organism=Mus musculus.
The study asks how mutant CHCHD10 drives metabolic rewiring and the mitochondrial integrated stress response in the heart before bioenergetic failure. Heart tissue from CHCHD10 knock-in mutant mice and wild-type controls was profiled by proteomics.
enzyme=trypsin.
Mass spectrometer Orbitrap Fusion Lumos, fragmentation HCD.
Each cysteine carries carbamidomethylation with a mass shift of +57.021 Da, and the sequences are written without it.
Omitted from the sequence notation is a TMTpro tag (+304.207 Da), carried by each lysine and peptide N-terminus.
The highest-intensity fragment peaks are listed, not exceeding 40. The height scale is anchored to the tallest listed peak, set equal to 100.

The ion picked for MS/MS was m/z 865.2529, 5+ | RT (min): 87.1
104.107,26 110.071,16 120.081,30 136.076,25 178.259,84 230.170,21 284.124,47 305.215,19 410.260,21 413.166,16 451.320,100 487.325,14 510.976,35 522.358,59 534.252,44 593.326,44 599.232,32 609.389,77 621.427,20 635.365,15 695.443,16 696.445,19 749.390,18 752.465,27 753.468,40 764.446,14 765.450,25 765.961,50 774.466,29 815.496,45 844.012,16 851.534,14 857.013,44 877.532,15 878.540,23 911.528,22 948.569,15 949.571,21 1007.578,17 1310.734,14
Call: VHKLTIDDVTPADEADYSFVPEGFACNLSAK
Match confidence: strong
Chemical formula: C175[13C]21H304N40[15N]6O60S
Monoisotopic mass: 4321.2398 Da
Precursor error: -2.7 ppm
Explained intensity: 52%
Residues whose order the peaks leave open: V1-K3, L4-D8, T10-D13, E14-V20, P21-L28
Ions assigned: {"110.071": "H immonium", "120.081": "F immonium", "136.076": "Y immonium", "284.124": "internal PAD", "305.215": "intact tag", "413.166": "internal PADE", "451.320": "y1+", "487.325": "b3++", "510.976": "b8+++", "522.358": "y2+", "599.232": "internal PADEAD", "609.389": "y3+", "749.390": "y11++", "765.961": "b8++", "815.496": "b9++", "857.013": "b10-H2O++", "1007.578": "b13++"}
Probably mixed in: STASLLATQESDVMVGPFK [z=3] - y3+ 695.443, y4+ 752.465, b5+ 764.446, y5+ 851.534, b6+ 877.532, b7+ 948.569